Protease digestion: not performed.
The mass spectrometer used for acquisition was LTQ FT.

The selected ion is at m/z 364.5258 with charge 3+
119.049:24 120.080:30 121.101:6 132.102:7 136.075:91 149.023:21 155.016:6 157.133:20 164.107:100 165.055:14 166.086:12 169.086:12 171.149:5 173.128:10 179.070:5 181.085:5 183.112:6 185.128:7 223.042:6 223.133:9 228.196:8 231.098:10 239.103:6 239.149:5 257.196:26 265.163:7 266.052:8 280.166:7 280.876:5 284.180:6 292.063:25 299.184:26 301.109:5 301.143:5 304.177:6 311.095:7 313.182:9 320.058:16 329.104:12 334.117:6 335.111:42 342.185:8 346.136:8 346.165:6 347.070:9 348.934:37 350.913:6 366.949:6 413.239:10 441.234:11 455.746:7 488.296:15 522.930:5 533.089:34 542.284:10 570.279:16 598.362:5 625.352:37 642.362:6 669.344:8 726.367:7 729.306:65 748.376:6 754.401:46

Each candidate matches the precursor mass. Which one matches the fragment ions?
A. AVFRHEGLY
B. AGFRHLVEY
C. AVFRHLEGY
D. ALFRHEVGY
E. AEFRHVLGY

D
Matched fragment ions of the b and y series: 1 for A, 1 for B, 2 for C, 7 for D and 2 for E.

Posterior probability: 99%
Fragment matches:
136.08 → imm(Y)
754.40 → b6
625.35 → b5
120.08 → imm(F)
157.13 → a2
570.28 → int. FRHE
488.30 → b4
441.23 → int. FRH
313.18 → b5 2+
185.13 → b2
455.75 → b8 2+
239.10 → y2
304.18 → b5-H2O 2+